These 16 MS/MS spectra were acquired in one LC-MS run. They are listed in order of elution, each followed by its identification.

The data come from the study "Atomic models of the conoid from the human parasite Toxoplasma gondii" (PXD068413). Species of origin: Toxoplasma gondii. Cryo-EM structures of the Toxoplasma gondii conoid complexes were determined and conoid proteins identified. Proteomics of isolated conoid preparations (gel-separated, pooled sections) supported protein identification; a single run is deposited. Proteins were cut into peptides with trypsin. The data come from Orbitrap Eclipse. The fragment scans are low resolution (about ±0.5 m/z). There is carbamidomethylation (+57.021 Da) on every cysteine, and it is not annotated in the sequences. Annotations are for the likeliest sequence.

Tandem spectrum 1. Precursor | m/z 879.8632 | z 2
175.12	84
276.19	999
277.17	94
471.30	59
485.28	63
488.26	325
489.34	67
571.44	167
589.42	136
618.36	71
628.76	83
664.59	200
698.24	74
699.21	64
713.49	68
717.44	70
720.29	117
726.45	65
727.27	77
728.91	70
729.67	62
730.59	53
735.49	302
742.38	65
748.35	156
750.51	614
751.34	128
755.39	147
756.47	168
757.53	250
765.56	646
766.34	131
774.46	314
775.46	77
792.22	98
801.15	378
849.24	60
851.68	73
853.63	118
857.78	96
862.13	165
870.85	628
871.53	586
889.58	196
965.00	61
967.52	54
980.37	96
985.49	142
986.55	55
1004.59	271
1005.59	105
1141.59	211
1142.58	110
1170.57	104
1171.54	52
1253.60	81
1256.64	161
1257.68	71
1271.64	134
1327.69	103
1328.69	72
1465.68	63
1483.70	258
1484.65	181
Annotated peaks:
y1 +R 175.12
y2 +T 276.19
y4 +PD 488.26
y5 +T 589.42
y6 +Q 717.44
y7 +G 774.46
y8 +D 889.58
y9 +D 1004.59
y10 +H 1141.59
y11 +D 1256.64
y11^2+ 628.76
y12 +A 1327.69
y12^2+ 664.59
y13^2+ +E 728.91
y15^2+ +SG 801.15
y16^2+ +T 851.68
b7 618.36
b8 +H 755.39
b10 +DD 985.49
b12 +GQ 1170.57
b13 +T 1271.64
b15 +PD 1483.70
b15^2+ 742.38
y4-NH3 471.30
y7-H2O 756.47
b6-H2O 485.28
b10-H2O 967.52
b13-H2O 1253.60
b15-H2O 1465.68
y5-H2O or y10^2+ 571.44
y14^2+ or y7-NH3 757.53
prec-H2O^2+ 870.85
y4 13C 489.34
y7 13C 775.46
y9 13C 1005.59
y10 13C 1142.58
b12 13C 1171.54
y11 13C 1257.68
y12 13C 1328.69
b15 13C 1484.65
Best hit: GTSGEADHDDGQTPDTR
Conf.: 99%
Competing matches: none
Formula: C67H103N23O33
Calculated monoisotopic mass: 1757.7089 Da
Bonds covered: 14 of 16
From protein: Carrier superfamily protein (TGRH88_022340, Q1JSQ1)
Residues whose order the peaks leave open: S3-G4, P14-D15

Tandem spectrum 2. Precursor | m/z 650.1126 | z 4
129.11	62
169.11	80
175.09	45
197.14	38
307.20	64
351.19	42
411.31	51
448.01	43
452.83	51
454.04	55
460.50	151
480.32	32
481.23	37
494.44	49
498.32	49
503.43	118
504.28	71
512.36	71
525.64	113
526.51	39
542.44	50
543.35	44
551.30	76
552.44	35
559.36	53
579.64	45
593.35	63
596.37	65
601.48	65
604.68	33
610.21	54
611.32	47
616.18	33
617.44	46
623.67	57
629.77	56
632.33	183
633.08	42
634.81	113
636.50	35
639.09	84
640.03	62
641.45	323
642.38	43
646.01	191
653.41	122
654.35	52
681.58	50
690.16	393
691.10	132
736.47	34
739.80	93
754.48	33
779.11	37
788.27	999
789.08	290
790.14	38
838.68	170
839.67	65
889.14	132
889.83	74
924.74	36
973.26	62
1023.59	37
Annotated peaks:
y1 +R 175.09
y12^2+ 641.45
y13^2+ +P 690.16
y13^3+ 460.50
y14^2+ +V 739.80
y15^2+ +P 788.27
y15^3+ 525.64
y16^2+ +T 838.68
y18^2+ +AT 924.74
y19^2+ +P 973.26
b6 653.41
b10 1023.59
y12-H2O^2+ 632.33
b10-H2O^2+ 503.43
a1 129.11
y17^2+ or b17-H2O^2+ 889.14
prec-H2O^4+ 646.01
b6 13C 654.35
Best hit: RPEAAKPATTPVPPRKPQSASPASR
Conf.: 99%
Competing matches: none
Formula: C112H189N37O34
Calculated monoisotopic mass: 2596.4198 Da
Bonds covered: 8 of 24
From protein: Uncharacterized protein (TGME49_257300, S8GBP5)
Residues whose order the peaks leave open: R1-K6, A8-T9, P14-S24

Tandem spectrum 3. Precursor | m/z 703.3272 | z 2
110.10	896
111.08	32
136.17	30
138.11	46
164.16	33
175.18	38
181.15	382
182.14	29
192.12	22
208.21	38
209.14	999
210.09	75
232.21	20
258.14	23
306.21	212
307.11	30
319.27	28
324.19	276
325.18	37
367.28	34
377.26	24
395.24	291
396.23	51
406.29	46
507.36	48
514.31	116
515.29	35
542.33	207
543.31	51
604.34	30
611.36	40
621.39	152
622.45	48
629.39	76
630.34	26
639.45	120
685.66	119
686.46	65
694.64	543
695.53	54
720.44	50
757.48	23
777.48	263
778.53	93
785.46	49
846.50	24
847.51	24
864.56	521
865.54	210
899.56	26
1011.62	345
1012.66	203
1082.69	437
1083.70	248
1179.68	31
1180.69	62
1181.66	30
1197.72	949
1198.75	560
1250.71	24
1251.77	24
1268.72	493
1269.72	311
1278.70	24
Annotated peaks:
y1 +R 175.18
y2 +G 232.21
y3 +S 319.27
y4 +S 406.29
y5 +T 507.36
y6 +N 621.39
y7 +V 720.44
y8 +G 777.48
y9 +S 864.56
y10 +F 1011.62
y11 +A 1082.69
y12 +D 1197.72
y13 +A 1268.72
b2 +HA 209.14
b3 +D 324.19
b4 +A 395.24
b5 +F 542.33
b6 +S 629.39
b8 +GV 785.46
b9 +N 899.56
y6-NH3 604.34
y9-H2O 846.50
y9-NH3 847.51
y12-H2O 1179.68
y12-NH3 1180.69
y13-H2O 1250.71
b3-H2O 306.21
b4-H2O 377.26
b6-H2O 611.36
a2 181.15
a4 367.28
a5 514.31
a8 757.48
prec-H2O^2+ 694.64
b4 13C 396.23
b5 13C 543.31
y6 13C 622.45
b6 13C 630.34
y8 13C 778.53
y9 13C 865.54
y10 13C 1012.66
y11 13C 1083.70
y12-NH3 13C 1181.66
y12 13C 1198.75
y13 13C 1269.72
Best hit: HADAFSGVNTSSGR
Conf.: 99%
Competing matches: none
Formula: C57H88N20O22
Calculated monoisotopic mass: 1404.6382 Da
Bonds covered: 13 of 13
From protein: Uncharacterized protein (TGME49_315510, A0A125YVR2)
Residues whose order the peaks leave open: none

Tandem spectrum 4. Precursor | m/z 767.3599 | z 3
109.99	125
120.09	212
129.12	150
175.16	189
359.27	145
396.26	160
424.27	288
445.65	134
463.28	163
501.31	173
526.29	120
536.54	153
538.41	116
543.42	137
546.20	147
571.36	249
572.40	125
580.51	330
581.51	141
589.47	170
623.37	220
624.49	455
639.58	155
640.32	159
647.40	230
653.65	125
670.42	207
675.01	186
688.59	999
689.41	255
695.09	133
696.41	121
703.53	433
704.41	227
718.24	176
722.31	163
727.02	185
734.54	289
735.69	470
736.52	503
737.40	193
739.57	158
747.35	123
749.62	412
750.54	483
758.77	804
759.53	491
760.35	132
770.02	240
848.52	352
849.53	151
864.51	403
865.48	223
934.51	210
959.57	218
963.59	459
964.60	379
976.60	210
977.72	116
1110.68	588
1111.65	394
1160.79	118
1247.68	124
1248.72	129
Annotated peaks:
y1 +R 175.16
y3 +PS 359.27
y6 +SNS 647.40
y7 +S 734.54
y8 +N 848.52
y9 +Q 976.60
b11^2+ 589.47
b13^2+ +FQ 727.02
y5-NH3 543.42
y9-NH3 959.57
b11-H2O^2+ 580.51
b6 or b13-H2O^2+ 718.24
immonium H 109.99
immonium F 120.09
y8 13C 849.53
y9 13C 977.72
Best hit: LESNHHTVTASFQNSSNSPSR
Conf.: 99%
Competing matches: none
Formula: C94H146N32O36
Calculated monoisotopic mass: 2299.0577 Da
Bonds covered: 7 of 20
From protein: Dual specificity phosphatase, catalytic domain-containing protein (TGME49_221590, A0A125YN05)
Residues whose order the peaks leave open: L1-S11, S16-S18, P19-S20

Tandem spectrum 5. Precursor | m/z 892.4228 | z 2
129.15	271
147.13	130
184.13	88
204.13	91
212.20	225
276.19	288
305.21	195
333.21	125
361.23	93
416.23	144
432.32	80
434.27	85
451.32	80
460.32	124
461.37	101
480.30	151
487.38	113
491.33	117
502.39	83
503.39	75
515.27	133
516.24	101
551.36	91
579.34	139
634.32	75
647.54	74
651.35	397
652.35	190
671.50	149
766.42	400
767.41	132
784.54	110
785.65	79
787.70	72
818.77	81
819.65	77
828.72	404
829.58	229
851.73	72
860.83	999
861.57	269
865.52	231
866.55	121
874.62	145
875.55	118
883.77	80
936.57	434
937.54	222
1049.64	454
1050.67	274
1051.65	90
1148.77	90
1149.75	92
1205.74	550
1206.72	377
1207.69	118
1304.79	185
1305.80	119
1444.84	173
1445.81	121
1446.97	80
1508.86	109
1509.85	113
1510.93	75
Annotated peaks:
y1 +K 147.13
y4 +ESA 434.27
y5 +G 491.33
y6 +C 651.35
y7 +D 766.42
y8 +V 865.52
y9 +A 936.57
y10 +L 1049.64
y11 +V 1148.77
y12 +G 1205.74
y13 +V 1304.79
y15 +GM[+15.9949] 1508.86
b2 +M[+15.9949]K 276.19
b3 +G 333.21
b4 +M[+15.9949] 480.30
b5 +V 579.34
b12^2+ 647.54
y1-H2O 129.15
y6-NH3 634.32
a5 551.36
y3 or a3 305.21
prec-H2O^2+ 883.77
y6 13C 652.35
y7 13C 767.41
y8 13C 866.55
y9 13C 937.54
y10 13C 1050.67
y12 13C 1206.72
y13 13C 1305.80
y15 13C 1509.85
Best hit: M[+15.9949]KGM[+15.9949]VGVLAVDCGESAK
Conf.: 99%
Competing matches: none
Formula: C72H126N20O26S3
Calculated monoisotopic mass: 1782.8314 Da
Bonds covered: 13 of 16
From protein: Thioredoxin, putative (TGME49_209950, A0A125YN61)
Residues whose order the peaks leave open: M1-K2, E14-A16

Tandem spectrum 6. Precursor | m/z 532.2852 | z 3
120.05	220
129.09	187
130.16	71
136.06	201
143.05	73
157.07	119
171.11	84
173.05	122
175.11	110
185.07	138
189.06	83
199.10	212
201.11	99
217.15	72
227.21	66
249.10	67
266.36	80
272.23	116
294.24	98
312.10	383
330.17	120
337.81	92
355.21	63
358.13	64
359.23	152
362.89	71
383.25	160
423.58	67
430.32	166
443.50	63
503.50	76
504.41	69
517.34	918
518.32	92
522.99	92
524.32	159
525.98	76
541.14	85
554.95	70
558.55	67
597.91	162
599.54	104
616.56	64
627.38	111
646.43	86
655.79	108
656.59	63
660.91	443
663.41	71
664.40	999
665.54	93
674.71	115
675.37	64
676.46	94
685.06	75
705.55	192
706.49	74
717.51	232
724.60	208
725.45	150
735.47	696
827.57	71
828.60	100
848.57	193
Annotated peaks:
y2 +FK 294.24
y6 724.60
y6^2+ 362.89
y10^2+ 597.91
y12^2+ +SK 705.55
b4^2+ 201.11
y1-H2O 129.09
b4-H2O 383.25
b10-H2O^2+ 524.32
y5 or b6 627.38
immonium F 120.05
Best hit: NASKPEMLPPHVFK
Conf.: 90%
Competing matches: none
Formula: C73H115N19O19S
Calculated monoisotopic mass: 1593.8337 Da
Bonds covered: 4 of 13
From protein: Myosin-B/C (O00936)
Residues whose order the peaks leave open: N1-A2, S3-K4, P5-L8, P9-V12, F13-K14

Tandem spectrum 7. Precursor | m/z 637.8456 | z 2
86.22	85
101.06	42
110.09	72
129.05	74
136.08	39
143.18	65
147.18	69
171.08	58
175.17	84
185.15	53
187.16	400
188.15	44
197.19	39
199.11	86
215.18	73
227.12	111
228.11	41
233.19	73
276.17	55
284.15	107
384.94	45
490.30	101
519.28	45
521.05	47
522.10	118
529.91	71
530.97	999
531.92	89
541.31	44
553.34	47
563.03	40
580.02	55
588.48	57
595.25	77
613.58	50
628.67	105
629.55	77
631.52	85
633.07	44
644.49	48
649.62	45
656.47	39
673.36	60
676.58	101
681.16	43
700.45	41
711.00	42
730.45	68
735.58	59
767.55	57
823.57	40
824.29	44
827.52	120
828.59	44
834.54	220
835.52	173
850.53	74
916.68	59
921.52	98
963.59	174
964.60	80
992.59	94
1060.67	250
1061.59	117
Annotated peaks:
y1 +K 147.18
y2 +E 276.17
y4 +TL 490.30
y6 +SV 676.58
y8 +GT 834.54
y9 +E 963.59
y10 +P 1060.67
y10^2+ 530.97
b2 +TL 215.18
y10-H2O^2+ 522.10
b2-H2O 197.19
b8-H2O 767.55
a2 187.16
a3 284.15
prec-H2O^2+ 628.67
immonium L/I 86.22
y9 13C 964.60
y10 13C 1061.59
Best hit: TLPEGTSVTLEK
Conf.: 99%
Competing matches: none
Formula: C55H95N13O21
Calculated monoisotopic mass: 1273.6765 Da
Bonds covered: 7 of 11
From protein: Uncharacterized protein (TGME49_244470, S8GFE9)
Residues whose order the peaks leave open: T1-L2, G5-T6, S7-V8, T9-L10

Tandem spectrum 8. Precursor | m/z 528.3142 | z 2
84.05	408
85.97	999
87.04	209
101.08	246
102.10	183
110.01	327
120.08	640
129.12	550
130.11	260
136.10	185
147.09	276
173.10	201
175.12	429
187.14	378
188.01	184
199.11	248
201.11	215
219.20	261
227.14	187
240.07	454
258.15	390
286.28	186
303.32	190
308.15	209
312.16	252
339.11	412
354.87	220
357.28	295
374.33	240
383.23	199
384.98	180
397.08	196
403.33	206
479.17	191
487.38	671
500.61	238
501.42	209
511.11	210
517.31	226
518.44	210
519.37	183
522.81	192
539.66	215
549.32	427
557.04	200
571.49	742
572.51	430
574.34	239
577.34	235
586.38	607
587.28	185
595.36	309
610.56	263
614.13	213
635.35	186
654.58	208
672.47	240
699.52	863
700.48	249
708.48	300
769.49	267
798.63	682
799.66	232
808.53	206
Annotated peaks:
y1 +R 175.12
y2 +Q 303.32
y3 +A 374.33
y4 +L 487.38
y5 +V 586.38
y6 +L 699.52
y7 +V 798.63
b2 +EQ 258.15
b3 +V 357.28
b2-H2O 240.07
immonium L/I 85.97
y5 13C 587.28
y6 13C 700.48
y7 13C 799.66
Best hit: EQVLVLAQR
Conf.: 99%
Competing matches: none
Formula: C46H82N14O14
Calculated monoisotopic mass: 1054.6135 Da
Bonds covered: 7 of 8
From protein: Uncharacterized protein (TGME49_265770, S8EW80)
Residues whose order the peaks leave open: E1-Q2

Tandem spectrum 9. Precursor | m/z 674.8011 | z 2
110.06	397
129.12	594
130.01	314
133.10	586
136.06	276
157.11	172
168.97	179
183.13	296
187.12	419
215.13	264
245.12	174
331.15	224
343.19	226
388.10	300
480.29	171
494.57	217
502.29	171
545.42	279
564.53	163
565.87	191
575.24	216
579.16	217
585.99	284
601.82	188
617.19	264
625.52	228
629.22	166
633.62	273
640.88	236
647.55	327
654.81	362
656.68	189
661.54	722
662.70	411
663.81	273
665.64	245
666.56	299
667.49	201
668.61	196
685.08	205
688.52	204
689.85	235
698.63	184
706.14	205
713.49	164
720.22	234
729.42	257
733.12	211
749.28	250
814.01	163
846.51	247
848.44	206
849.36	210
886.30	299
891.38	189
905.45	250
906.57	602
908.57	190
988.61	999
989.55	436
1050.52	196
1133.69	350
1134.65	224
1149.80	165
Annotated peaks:
y8 891.38
y9 +P 988.61
y1-H2O 157.11
y6-H2O 729.42
b2-H2O 183.13
b3-H2O 343.19
y4 or b5 545.42
y9 13C 989.55
Best hit: EACPSGSDWLAR
Conf.: 90%
Competing matches: none
Formula: C56H85N17O20S
Calculated monoisotopic mass: 1347.5877 Da
Bonds covered: 2 of 11
From protein: Uncharacterized protein (TGME49_240510, S8GFU2)
Residues whose order the peaks leave open: E1-C3, S5-R12

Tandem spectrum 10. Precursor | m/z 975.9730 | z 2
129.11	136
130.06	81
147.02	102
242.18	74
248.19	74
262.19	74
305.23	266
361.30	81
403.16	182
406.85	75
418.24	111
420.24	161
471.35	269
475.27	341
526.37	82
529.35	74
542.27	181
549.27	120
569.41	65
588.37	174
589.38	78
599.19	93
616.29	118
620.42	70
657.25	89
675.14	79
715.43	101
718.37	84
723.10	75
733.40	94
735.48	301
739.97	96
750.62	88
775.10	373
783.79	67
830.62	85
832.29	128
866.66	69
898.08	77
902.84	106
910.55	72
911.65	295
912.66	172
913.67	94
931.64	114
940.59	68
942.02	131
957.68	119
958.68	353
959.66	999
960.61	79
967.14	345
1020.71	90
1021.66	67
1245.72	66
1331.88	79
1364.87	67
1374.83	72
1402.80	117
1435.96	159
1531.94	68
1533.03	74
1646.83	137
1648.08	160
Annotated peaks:
y1 +K 147.02
y2 +T 248.19
y3 +G 305.23
y4 +D 420.24
y5 +E 549.27
y6 +A 620.42
y7 +L 733.40
y13 1364.87
y14 +A 1435.96
y14^2+ 718.37
y15^2+ +I 775.10
y18^2+ +TDD 940.59
b4 403.16
b13 1331.88
b14 +A 1402.80
b16 +ED 1646.83
y1-H2O 129.11
y7-H2O 715.43
b6-H2O 569.41
a7 616.29
a14 1374.83
y9 or y18-H2O^2+ 931.64
prec-H2O^2+ 967.14
Best hit: ATDDIAGGRYPTLAEDGTK
Conf.: 99%
Competing matches: none
Formula: C82H131N23O32
Calculated monoisotopic mass: 1949.9330 Da
Bonds covered: 11 of 18
From protein: Uncharacterized protein (TGME49_252990, S8F7M6)
Residues whose order the peaks leave open: T2-D4, G7-T12

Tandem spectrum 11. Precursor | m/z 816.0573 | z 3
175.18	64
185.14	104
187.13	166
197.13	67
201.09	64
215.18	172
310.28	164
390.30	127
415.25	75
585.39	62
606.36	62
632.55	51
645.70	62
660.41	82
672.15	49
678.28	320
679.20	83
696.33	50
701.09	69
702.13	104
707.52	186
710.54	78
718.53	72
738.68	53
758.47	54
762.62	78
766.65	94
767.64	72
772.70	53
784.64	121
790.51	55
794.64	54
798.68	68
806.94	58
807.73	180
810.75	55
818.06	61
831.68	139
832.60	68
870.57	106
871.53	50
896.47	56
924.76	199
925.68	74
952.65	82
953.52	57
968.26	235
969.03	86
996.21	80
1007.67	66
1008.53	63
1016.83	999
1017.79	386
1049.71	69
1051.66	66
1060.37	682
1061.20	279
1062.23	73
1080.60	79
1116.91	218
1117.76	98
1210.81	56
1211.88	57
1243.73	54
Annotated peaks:
y3 +SRK 390.30
y5 +TD 606.36
y9 1080.60
y10 +Y 1243.73
y14^2+ 831.68
y16^2+ +GE 924.76
y17^2+ +S 968.26
y18^2+ +P 1016.83
y18^3+ 678.28
y19^2+ +S 1060.37
y20^2+ +I 1116.91
b2 +LT 215.18
b4 +IS 415.25
b2-H2O 197.13
b3-H2O 310.28
a2 187.13
Best hit: LTISPSGEGDVFYGKECTDSRK
Conf.: 99%
Competing matches: none
Formula: C104H164N28O38S
Calculated monoisotopic mass: 2445.1482 Da
Bonds covered: 10 of 21
From protein: SAG-related sequence SRS34A (SRS34A, A0A125YIJ3)
Residues whose order the peaks leave open: L1-T2, G7-E8, G9-F12, G14-C17, T18-D19, S20-K22

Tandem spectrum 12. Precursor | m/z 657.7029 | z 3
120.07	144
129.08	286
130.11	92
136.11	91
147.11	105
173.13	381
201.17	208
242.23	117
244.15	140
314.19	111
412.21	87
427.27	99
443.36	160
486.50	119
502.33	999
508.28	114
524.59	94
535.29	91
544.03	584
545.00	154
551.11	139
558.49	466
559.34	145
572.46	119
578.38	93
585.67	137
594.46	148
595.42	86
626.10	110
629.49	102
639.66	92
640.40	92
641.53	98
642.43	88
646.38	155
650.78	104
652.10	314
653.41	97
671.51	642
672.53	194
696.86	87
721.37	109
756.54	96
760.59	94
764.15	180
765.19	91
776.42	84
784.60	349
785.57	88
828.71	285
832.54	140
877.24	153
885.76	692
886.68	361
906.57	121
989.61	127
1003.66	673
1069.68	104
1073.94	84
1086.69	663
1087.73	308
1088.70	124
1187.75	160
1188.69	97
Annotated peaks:
y1 +K 147.11
y8 989.61
y9 +P 1086.69
y9^2+ 544.03
y10 +T 1187.75
y10^2+ 594.46
b6 558.49
b7 +I 671.51
b8 +L 784.60
b9 +T 885.76
b9^2+ 443.36
y9-NH3 1069.68
prec-H2O^3+ 652.10
immonium F 120.07
b6 13C 559.34
b7 13C 672.53
b8 13C 785.57
b9 13C 886.68
y9 13C 1087.73
y10 13C 1188.69
Best hit: KSTAAVILTPTENHFTLK
Conf.: 99%
Competing matches: none
Formula: C89H147N23O27
Calculated monoisotopic mass: 1970.0837 Da
Bonds covered: 6 of 17
Residues whose order the peaks leave open: K1-V6, T11-L17

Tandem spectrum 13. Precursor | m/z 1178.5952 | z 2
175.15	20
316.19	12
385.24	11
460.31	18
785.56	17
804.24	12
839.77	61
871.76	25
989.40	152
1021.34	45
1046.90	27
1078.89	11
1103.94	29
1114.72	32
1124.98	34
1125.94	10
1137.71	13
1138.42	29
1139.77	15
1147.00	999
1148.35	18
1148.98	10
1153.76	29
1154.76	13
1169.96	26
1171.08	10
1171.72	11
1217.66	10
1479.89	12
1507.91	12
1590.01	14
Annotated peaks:
y1 +R 175.15
y16^2+ 871.76
y19^2+ +LGE 1021.34
b3 +AED 316.19
b15 1507.91
prec-H2O^2+ 1169.96
Best hit: AEDLGEAPLSRPASIPVEM[+15.9949]TTR
Conf.: 90%
Competing matches: none
Formula: C99H166N28O36S
Calculated monoisotopic mass: 2355.1740 Da
Bonds covered: 4 of 21
From protein: Uncharacterized protein (TGME49_246940, A0A125YH80)
Residues whose order the peaks leave open: A1-D3, L4-E6, A7-I15, P16-T21

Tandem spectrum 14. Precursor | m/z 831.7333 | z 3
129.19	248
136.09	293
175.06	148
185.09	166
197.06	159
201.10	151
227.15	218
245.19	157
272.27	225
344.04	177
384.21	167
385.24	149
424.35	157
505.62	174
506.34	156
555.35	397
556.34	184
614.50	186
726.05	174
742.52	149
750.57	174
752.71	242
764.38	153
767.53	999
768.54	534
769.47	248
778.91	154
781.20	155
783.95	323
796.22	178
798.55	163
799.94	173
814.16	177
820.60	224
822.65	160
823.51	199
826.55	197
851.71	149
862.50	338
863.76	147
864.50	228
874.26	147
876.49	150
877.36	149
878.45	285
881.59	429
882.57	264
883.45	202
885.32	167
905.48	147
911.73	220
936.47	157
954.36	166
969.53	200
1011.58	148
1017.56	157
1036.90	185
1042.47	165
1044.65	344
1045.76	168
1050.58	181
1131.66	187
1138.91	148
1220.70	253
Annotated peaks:
y1 +R 175.06
y2 +P 272.27
y5 +GLL 555.35
y7 +PD 767.53
y8 +N 881.59
y9 +Y 1044.65
y10 +S 1131.66
immonium Y 136.09
y5 13C 556.34
y7 13C 768.54
y8 13C 882.57
y9 13C 1045.76
Best hit: VDDELKSVM[+15.9949]AEESYNPDGLLPR
Conf.: 90%
Competing matches: none
Formula: C106H169N27O40S
Calculated monoisotopic mass: 2492.1741 Da
Bonds covered: 7 of 21
From protein: Delta-aminolevulinic acid dehydratase (PBGS, S8F7E9)
Residues whose order the peaks leave open: V1-E12, P16-D17, G18-L20

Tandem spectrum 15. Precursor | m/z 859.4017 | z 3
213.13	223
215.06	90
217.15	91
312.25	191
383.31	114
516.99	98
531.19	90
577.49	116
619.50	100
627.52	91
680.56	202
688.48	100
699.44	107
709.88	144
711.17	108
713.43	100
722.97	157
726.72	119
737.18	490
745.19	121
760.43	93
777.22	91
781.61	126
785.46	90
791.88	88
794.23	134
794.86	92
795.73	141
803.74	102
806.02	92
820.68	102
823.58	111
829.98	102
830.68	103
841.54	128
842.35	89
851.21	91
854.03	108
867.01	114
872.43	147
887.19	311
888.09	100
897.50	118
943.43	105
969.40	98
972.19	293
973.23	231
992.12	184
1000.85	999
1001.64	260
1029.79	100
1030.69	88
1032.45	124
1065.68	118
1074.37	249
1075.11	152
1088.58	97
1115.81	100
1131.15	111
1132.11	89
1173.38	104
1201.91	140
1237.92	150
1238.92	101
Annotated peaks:
y9 1032.45
y9^2+ 516.99
y12^2+ +PDD 680.56
y13^2+ +L 737.18
y14^2+ +D 794.23
y15^2+ +A 829.98
y16^2+ +N 887.19
y18^2+ +GL 972.19
y19^2+ +G 1000.85
y20^2+ +F 1074.37
y21^2+ +N 1131.15
b2 +VD 215.06
b23^2+ 1201.91
y17^2+ or y8-H2O 943.43
Best hit: VDTNFGGLNADLPDDASLEGEDRR
Conf.: 99%
Competing matches: none
Formula: C106H166N32O43
Calculated monoisotopic mass: 2575.1787 Da
Bonds covered: 12 of 23
From protein: Uncharacterized protein (TGME49_211630, A0A125YSJ3)
Residues whose order the peaks leave open: V1-D2, G7-L8, P13-D15, A16-R23

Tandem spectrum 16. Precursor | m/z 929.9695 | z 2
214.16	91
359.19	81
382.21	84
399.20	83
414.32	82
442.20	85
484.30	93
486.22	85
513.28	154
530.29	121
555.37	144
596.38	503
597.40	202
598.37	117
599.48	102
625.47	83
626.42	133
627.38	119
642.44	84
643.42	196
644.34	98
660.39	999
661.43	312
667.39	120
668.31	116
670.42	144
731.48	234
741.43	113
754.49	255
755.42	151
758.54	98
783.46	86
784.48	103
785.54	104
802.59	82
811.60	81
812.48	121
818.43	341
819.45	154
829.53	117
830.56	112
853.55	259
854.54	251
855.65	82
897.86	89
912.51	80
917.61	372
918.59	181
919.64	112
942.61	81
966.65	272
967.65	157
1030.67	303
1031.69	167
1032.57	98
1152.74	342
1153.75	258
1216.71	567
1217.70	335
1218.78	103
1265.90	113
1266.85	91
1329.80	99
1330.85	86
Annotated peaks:
y6 660.39
y7 +A 731.48
y8 +S 818.43
y9 +V 917.61
y10 +I 1030.67
y11 +W 1216.71
y12 +L 1329.80
b3 +AAA 214.16
b5 +AN 399.20
b6 +M 530.29
b7 +L 643.42
b8 +W 829.53
b9 +I 942.61
b5-NH3 382.21
b6-NH3 513.28
b7-H2O 625.47
b7-NH3 626.42
b8-NH3 812.48
b7 13C 644.34
y6 13C 661.43
y8 13C 819.45
y9 13C 918.59
y10 13C 1031.69
y11 13C 1217.70
y12 13C 1330.85
Best hit: AAAANMLWIVSAPPSGM[+15.9949]R
Conf.: 99%
Competing matches: none
Formula: C81H131N23O23S2
Calculated monoisotopic mass: 1857.9230 Da
Bonds covered: 9 of 17
From protein: MIR domain-containing protein (TGME49_228630, S8GFY7)
Residues whose order the peaks leave open: A4-N5, P13-R18